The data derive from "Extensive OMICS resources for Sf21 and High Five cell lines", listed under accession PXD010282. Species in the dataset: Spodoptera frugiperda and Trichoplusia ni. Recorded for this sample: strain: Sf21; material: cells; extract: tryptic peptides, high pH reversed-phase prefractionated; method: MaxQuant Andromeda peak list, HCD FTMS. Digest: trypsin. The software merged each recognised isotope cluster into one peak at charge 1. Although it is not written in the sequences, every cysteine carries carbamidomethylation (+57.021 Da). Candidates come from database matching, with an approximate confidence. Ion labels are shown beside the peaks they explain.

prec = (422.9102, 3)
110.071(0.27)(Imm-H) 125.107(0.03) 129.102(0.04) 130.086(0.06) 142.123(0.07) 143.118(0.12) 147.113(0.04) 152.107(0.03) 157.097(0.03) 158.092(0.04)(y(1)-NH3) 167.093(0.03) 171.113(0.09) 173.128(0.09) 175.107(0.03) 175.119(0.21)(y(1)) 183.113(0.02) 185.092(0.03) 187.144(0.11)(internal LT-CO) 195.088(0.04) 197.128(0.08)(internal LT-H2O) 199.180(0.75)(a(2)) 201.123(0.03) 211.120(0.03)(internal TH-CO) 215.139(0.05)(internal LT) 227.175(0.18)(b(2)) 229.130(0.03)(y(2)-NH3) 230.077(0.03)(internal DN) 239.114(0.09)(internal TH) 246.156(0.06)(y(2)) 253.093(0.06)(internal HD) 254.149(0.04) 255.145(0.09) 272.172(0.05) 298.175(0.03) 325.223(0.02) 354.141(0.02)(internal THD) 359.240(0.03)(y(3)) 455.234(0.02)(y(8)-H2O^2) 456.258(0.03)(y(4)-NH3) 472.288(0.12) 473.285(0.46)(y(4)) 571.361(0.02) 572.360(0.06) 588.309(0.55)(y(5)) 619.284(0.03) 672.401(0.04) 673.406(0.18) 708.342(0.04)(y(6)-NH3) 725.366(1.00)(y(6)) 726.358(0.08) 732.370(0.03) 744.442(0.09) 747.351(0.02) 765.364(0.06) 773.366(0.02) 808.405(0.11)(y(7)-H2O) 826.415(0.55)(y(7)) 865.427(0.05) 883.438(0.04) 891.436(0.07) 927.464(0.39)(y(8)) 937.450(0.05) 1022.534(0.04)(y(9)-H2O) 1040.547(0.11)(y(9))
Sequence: LLLTTHDNIAR (99%)
Calculated mass: 1265.7092 Da | Precursor mass error: -0.3 ppm | Explained intensity: 73% | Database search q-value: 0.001 | Taxon: Spodoptera frugiperda | Precursor neutral mass: 1265.709 Da | Residues the ladder does not order: none